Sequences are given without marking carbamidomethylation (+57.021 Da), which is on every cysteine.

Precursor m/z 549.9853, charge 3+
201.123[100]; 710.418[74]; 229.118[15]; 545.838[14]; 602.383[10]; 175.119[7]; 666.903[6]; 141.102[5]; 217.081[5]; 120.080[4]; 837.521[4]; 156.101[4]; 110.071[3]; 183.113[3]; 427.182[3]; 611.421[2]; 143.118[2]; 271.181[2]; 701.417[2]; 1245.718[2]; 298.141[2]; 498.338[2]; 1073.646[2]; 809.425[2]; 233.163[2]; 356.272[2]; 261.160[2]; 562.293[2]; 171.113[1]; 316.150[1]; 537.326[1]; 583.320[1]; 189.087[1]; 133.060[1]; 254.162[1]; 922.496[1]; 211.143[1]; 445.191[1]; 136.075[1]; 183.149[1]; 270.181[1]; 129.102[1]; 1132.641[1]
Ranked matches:
#1 DISEIPRPELPLLR: near certain
Modifications: none
Bonds covered: 8 of 13
Neutral mass: 1646.934 Da
Interpreted peaks:
  175.119 y1
  183.149 int IP-CO
  189.087 int SE-CO
  201.123 a2
  211.143 int IP
  217.081 int SE
  229.118 b2
  254.162 int PR
  298.141 b3-H2O
  316.150 b3
  427.182 b4-H2O
  445.191 b4
  498.338 y4
  537.326 y9-NH3++
  545.838 y9++
  602.383 y10++
  611.421 y5
  666.903 y11++
  701.417 y12-H2O++
  710.418 y12++
  837.521 y7
  1073.646 y9-NH3

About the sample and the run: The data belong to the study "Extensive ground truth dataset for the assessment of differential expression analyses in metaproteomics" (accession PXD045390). The digestion used trypsin. The instrument in this experiment was Orbitrap Exploris 480; ions were fragmented by HCD.